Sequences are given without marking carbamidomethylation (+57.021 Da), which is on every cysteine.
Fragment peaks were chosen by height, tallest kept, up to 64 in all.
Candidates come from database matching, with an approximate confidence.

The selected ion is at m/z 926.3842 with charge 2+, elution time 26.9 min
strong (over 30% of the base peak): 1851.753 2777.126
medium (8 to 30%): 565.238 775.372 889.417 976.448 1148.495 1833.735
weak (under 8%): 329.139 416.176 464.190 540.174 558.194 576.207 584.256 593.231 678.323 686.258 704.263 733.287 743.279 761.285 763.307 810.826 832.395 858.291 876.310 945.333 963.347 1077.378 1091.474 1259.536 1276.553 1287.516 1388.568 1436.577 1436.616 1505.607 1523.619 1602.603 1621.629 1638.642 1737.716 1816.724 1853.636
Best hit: GGVDSCQGDSGGPLTCER - 99%
Mods: only the fixed ones; Molecular formula: C70H114N24O31S2; Monoisotopic mass: 1850.7523 Da; Mass error: +0.8 ppm; Cleavages seen: 14 of 17; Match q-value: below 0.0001; Measured neutral mass: 1850.754 Da; Order taken from the database: C16-R18
Marked peaks:
  416.176 b5
  464.190 y3
  558.194 b6-H2O
  565.238 y4
  576.207 b6
  678.323 y5
  686.258 b7-H2O
  704.263 b7
  733.287 a8
  743.279 b8-H2O
  761.285 b8
  775.372 y6
  810.826 y15-H2O(2+)
  832.395 y7
  876.310 b9
  889.417 y8
  945.333 b10-H2O
  963.347 b10
  976.448 y9
  1077.378 b12
  1091.474 y10
  1148.495 y11
  1259.536 y12-NH3
  1276.553 y12
  1287.516 b14
  1388.568 b15
  1436.577 y13
  1505.607 y14-H2O
  1523.619 y14
  1621.629 y15-NH3
  1638.642 y15
  1737.716 y16
  1851.753 parent

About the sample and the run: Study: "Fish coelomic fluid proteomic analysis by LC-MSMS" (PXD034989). The peptides result from digestion with trypsin. These spectra were measured on timsTOF Pro.